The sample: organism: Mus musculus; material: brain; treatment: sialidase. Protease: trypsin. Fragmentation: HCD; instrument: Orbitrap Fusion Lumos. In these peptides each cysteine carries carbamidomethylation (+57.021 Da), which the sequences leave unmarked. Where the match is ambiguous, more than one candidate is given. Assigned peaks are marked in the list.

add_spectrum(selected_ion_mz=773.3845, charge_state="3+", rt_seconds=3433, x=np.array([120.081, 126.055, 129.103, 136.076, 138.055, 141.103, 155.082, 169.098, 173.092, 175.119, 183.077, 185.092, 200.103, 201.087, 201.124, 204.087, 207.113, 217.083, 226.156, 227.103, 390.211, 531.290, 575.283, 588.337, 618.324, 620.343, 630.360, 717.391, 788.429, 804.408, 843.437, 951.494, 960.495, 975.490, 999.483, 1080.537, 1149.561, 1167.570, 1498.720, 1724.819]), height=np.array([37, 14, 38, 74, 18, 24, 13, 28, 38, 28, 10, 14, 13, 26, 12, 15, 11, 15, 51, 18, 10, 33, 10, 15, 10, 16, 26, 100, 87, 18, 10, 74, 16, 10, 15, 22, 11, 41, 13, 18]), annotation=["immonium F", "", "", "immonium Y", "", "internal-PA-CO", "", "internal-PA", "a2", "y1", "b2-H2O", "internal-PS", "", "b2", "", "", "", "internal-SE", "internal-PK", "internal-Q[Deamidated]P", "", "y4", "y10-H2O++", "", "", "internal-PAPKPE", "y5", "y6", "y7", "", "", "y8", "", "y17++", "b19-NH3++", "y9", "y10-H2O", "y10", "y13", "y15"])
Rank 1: AQ[Deamidated]PAPKPEPSFSEYASVQVQ[Deamidated]R 0.45 or AQ[Deamidated]PAPKPEPSFSEYASVQ[Deamidated]VQR 0.30 or AQPAPKPEPSFSEYASVQVQ[Deamidated]R with an M+1 precursor 0.20